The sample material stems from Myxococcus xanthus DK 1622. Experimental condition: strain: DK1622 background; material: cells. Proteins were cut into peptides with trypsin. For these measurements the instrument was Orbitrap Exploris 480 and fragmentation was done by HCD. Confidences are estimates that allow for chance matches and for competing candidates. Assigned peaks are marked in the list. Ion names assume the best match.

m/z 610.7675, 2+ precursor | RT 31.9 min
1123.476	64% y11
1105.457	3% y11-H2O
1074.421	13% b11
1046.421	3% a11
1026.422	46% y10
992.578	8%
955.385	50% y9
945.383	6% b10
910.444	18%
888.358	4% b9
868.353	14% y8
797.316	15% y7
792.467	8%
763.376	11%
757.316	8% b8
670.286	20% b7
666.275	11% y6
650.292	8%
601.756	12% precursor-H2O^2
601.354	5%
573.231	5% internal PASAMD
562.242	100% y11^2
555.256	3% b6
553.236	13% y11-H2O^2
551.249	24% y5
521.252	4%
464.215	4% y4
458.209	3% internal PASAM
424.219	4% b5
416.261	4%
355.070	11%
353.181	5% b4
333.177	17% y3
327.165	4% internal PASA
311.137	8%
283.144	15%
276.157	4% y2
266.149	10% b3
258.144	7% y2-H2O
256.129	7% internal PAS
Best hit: PPASAMDSMGEK
Conf.: firm
Monoisotopic mass: 1219.5213 Da; Mass error: -0.7 ppm; Matched intensity: 83%; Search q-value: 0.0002; Taxon: Myxococcus xanthus